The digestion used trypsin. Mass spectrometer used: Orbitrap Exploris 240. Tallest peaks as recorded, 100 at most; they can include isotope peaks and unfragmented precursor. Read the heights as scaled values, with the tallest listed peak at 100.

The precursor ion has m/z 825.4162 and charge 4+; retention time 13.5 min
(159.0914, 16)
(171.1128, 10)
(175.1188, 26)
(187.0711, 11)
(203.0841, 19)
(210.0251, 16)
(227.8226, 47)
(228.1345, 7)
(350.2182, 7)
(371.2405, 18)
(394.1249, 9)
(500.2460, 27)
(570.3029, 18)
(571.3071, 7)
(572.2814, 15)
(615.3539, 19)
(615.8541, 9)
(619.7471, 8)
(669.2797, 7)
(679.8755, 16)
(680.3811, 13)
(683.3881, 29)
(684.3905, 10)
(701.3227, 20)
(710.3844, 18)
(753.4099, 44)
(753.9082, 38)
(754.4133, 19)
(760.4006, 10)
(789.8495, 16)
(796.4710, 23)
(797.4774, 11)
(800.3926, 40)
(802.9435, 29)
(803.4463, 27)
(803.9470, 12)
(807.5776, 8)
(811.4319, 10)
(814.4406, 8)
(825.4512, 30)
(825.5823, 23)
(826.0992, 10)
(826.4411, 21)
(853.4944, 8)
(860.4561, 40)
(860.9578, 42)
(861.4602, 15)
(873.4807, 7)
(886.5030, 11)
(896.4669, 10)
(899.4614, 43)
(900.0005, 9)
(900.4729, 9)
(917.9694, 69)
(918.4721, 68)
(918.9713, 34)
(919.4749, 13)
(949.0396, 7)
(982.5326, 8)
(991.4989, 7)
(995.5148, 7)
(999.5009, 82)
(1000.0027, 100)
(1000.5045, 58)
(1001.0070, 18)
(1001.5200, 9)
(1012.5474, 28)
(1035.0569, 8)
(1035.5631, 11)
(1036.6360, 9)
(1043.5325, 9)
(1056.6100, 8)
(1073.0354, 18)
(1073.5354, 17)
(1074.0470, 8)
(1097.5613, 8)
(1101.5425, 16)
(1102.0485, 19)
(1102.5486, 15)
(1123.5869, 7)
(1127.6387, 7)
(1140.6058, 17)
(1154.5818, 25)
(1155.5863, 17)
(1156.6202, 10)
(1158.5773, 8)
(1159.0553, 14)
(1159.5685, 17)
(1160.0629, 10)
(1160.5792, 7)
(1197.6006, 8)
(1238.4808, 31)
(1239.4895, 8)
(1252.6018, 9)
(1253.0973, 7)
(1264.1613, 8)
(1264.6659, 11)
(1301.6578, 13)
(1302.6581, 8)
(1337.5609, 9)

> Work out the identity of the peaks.
175.1188	y_1 +R
371.2405	y_3 +PV
760.4006	y_6 +PYE
873.4807	y_7 +L
615.3539	y_10^2 +SLR
679.8755	y_11^2 +E
753.4099	y_12^2 +F
802.9435	y_13^2 +V
860.4561	y_14^2 +D
917.9694	y_15^2 +D
999.5009	y_16^2 +Y
1073.0354	y_17^2 +F
1101.5425	y_18^2 +G
1159.0553	y_19^2 +D
350.2182	b_3 +LVH
570.3029	b_5 +GY
683.3881	b_6 +L
796.4710	b_7 +L
853.4944	b_8 +G
982.5326	b_9 +E
1097.5613	b_10 +D
1154.5818	b_11 +G
1301.6578	b_12 +F
1012.5474	y_8-NH3
171.1128	internal LG
187.0711	internal GE
394.1249	internal YDD
571.3071	b_5 isotope
615.8541	y_10^2 isotope
680.3811	y_11^2 isotope
684.3905	b_6 isotope
753.9082	y_12^2 isotope
754.4133	y_12^2 2nd isotope
797.4774	b_7 isotope
803.4463	y_13^2 isotope
803.9470	y_13^2 2nd isotope
860.9578	y_14^2 isotope
861.4602	y_14^2 2nd isotope
918.4721	y_15^2 isotope
918.9713	y_15^2 2nd isotope
919.4749	y_15^2 3rd isotope
1000.0027	y_16^2 isotope
1000.5045	y_16^2 2nd isotope
1001.0070	y_16^2 3rd isotope
1073.5354	y_17^2 isotope
1102.0485	y_18^2 isotope
1102.5486	y_18^2 2nd isotope
1155.5863	b_11 isotope
1302.6581	b_12 isotope

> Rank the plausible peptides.
LVHGYLLGEDGFYDDVFESLRLPYEPVR
Chance of being right: 0.99

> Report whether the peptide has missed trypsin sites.
1 altogether: after R21.

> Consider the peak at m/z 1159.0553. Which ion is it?
That peak, m/z 1159.0553, is y_19^2: the last 19 residues (DGFYDDVFESLRLPYEPVR), charge 2+.